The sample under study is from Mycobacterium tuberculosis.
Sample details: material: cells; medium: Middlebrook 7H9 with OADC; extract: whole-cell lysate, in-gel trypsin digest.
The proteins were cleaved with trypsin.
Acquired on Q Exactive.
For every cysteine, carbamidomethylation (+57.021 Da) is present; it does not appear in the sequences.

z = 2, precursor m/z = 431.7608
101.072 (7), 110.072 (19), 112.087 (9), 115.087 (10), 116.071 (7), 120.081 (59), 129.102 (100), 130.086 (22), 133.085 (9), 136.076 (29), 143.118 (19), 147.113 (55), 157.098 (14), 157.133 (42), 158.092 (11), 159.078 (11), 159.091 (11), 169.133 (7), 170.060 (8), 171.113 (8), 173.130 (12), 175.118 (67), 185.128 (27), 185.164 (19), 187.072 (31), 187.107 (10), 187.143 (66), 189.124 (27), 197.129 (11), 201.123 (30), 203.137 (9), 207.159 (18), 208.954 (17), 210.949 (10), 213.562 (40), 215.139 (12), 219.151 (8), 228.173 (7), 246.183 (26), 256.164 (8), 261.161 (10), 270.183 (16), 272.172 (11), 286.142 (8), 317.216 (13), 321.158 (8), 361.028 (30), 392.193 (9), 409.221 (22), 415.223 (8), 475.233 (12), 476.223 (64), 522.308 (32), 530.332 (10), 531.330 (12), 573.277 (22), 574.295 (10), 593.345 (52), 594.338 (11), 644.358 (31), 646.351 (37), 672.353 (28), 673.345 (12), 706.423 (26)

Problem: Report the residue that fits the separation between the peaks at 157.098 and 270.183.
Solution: The spacing of 113.085 matches leucine or isoleucine (L/I), whose residue mass is 113.084.

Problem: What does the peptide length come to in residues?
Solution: A total of 8 residues.

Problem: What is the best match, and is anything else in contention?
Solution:
1. GVLAIAYR [99%]

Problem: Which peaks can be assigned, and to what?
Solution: imm(R-NH3) at 112.087 | a2+ at 129.102 | imm(Y) at 136.076 | b2+ at 157.098 | y1-NH3+ at 158.092 | y1+ at 175.118 | b3+ at 270.183 | y2-NH3+ at 321.158 | y3-NH3+ at 392.193 | y3+ at 409.221 | y4+ at 522.308 | y5+ at 593.345 | y6+ at 706.423

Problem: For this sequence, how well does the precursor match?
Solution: Calc. m/z 431.7609, error -0.2 ppm.

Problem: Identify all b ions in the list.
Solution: b2 and b3.

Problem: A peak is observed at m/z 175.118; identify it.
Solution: The annotation at m/z 175.118 is y1+, which stands for the last residue (R), charge 1+.